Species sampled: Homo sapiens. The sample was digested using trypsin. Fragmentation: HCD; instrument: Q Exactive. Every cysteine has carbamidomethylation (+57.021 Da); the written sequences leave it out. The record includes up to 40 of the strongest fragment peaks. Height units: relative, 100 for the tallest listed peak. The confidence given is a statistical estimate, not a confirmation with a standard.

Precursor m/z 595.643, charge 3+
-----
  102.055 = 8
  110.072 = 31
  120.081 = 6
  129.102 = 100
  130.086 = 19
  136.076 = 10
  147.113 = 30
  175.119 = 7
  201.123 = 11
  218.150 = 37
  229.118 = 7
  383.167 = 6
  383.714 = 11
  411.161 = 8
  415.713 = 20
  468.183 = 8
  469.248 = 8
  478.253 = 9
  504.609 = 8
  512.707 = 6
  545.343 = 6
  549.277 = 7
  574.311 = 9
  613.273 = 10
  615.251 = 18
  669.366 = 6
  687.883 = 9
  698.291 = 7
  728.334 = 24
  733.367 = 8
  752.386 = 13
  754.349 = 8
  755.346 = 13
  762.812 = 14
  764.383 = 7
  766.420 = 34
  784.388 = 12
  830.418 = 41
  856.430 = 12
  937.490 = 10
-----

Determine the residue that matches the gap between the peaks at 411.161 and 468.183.
A difference of 57.022 is observed; it matches glycine (G), residue mass 57.021.

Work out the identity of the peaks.
147.113 [y1 +K] | 218.150 [y2 +A] | 733.367 [y6] | 830.418 [y7 +P] | 415.713 [y7²⁺] | 687.883 [y12²⁺] | 504.609 [y13³⁺ +H] | 411.161 [b4] | 468.183 [b5 +G] | 615.251 [b6 +F] | 728.334 [b7 +L] | 856.430 [b8 +K] | 478.253 [b9²⁺ +V] | 784.388 [b14²⁺] | 129.102 [y1-H2O] | 130.086 [y1-NH3] | 201.123 [y2-NH3] | 669.366 [y6-CH4SO] | 766.420 [y7-CH4SO] | 383.714 [y7-CH4SO²⁺] | 937.490 [b9-H2O] | 469.248 [b9-H2O²⁺] | 383.167 [a4] | 574.311 [parent-CH4SO³⁺] | 613.273 [internal PPRM(+15.99)D] | 110.072 [immonium H] | 120.081 [immonium F]

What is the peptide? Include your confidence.
DSAHGFLKVPPRM(+15.99)DAK
Assignment confidence: confident